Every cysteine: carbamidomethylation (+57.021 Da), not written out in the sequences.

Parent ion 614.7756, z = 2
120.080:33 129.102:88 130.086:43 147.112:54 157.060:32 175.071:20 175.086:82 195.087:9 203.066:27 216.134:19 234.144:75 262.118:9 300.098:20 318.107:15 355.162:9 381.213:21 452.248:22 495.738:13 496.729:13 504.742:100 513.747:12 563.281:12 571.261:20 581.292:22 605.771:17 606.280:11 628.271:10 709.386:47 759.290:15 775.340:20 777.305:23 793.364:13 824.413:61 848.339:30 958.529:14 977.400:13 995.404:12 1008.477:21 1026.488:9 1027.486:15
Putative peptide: SDW(ox)DKEAFSK (0.90)
Modified residues: oxidation on W3; Chemical formula: C54H77N13O20; Intensity explained: 75%; Bond coverage: 9 of 9
Interpreted peaks:
120.080 33 F immonium
129.102 88 y1-H2O
130.086 43 y1-NH3
147.112 54 y1
157.060 32 ?
175.071 20 a2
175.086 82 ?
195.087 9 ?
203.066 27 b2
216.134 19 y2-H2O
234.144 75 y2
262.118 9 ?
300.098 20 ?
318.107 15 internal DW(ox)
355.162 9 ?
381.213 21 y3
452.248 22 y4
495.738 13 ?
496.729 13 ?
504.742 100 y8-H2O++
513.747 12 y8++
563.281 12 y5-H2O
571.261 20 y9++
581.292 22 y5
605.771 17 p-H2O++
606.280 11 ?
628.271 10 ?
709.386 47 y6
759.290 15 b6-H2O
775.340 20 ?
777.305 23 b6
793.364 13 ?
824.413 61 y7
848.339 30 b7
958.529 14 ?
977.400 13 b8-H2O
995.404 12 b8
1008.477 21 y8-H2O
1026.488 9 y8
1027.486 15 ?

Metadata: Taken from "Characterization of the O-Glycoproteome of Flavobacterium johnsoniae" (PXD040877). The sample was taken from Flavobacterium johnsoniae UW101. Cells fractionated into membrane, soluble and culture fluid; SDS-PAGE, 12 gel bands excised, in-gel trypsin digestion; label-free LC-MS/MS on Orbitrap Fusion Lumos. enzyme=trypsin. Analysis was carried out on Orbitrap Fusion Lumos.